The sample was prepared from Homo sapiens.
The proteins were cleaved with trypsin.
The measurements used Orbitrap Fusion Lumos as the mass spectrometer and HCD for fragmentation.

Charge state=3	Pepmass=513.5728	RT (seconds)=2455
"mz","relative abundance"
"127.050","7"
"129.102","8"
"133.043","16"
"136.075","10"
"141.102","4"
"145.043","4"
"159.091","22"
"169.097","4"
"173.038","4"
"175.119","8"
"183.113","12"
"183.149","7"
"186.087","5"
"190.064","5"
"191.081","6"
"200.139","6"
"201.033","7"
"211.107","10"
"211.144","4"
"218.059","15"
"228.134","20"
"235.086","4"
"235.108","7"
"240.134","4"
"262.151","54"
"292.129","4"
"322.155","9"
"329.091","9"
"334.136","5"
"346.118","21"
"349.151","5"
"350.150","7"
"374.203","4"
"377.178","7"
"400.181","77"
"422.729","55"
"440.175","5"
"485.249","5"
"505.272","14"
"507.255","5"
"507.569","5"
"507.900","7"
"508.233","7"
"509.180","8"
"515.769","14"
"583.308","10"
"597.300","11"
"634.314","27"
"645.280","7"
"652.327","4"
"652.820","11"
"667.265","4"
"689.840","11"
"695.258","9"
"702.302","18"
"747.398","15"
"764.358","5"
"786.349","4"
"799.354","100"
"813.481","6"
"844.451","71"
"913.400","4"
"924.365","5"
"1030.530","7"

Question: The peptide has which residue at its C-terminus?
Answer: R, arginine.

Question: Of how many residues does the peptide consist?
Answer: It has 12 residues.

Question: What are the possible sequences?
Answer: C(cam)GQYWPLEKDSR
Reliability: 0.99

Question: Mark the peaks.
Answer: y1+ = 175.119, y2+ = 262.151, y3+ = 377.178, y4+ = 505.272, y5+ = 634.314, y6+ = 747.398, y6++ = 374.203, y7+ = 844.451, y7++ = 422.729, y8+ = 1030.530, y8++ = 515.769, y9++ = 597.300, y11++ = 689.840, b2+ = 218.059, b3+ = 346.118, b4+ = 509.180, b5+ = 695.258, y8-NH3++ = 507.255, y10-H2O++ = 652.327, y10-NH3++ = 652.820, b3-NH3+ = 329.091, a1+ = 133.043, a2+ = 190.064, a5+ = 667.265, parent-H2O+++ = 507.569, parent-NH3+++ = 507.900, internal PL-CO = 183.149, internal GQ = 186.087, internal PL = 211.144, internal QY = 292.129, internal YW-CO = 322.155, internal GQY = 349.151, internal YW = 350.150, internal PLEKD = 583.308, immonium Y = 136.075, immonium W = 159.091, parent-NH3+++ 13C = 508.233